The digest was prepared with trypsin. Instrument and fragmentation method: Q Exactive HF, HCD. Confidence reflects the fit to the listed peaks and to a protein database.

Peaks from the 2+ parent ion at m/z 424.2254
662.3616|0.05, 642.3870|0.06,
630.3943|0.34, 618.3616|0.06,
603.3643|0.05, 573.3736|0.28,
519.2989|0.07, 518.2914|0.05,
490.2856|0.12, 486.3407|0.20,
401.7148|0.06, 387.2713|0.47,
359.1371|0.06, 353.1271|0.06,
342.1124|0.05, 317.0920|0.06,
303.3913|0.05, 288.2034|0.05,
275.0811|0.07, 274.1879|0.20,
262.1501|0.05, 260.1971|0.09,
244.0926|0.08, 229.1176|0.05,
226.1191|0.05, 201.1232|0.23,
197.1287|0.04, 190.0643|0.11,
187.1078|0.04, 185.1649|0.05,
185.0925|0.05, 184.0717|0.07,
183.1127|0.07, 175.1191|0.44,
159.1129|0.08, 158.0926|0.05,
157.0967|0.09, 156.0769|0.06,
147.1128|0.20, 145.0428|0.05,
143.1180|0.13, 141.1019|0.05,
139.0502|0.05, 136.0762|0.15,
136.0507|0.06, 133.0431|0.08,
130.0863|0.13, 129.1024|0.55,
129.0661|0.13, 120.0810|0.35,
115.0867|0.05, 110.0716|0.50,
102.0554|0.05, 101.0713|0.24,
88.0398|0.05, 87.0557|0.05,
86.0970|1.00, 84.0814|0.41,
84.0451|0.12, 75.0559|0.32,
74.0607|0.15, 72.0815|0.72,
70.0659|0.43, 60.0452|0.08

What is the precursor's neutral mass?
846.436 Da = 2 × (m/z − 1.00728).

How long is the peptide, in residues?
Peptide length = 7 residues.

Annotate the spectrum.
175.1191 y1 +R | 274.1879 y2 +V | 387.2713 y3 +L | 486.3407 y4 +V | 573.3736 y5 +S | 630.3943 y6 +G | 275.0811 b2 +(cam)-C(cam)G | 158.0926 y1-NH3 | 190.0643 a1 | 60.0452 imm S | 72.0815 imm V | 86.0970 imm L/I | 133.0431 imm C(cam)

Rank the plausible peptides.
(cam)-C(cam)GSVLVR
Match confidence: 90%

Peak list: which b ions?
b2.

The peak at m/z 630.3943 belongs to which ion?
Assignment for m/z 630.3943: y6, i.e. the last 6 residues (GSVLVR), charge 1+.

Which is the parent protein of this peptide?
Small ribosomal subunit protein uS5 (RPS2, P15880), residues 188 to 194.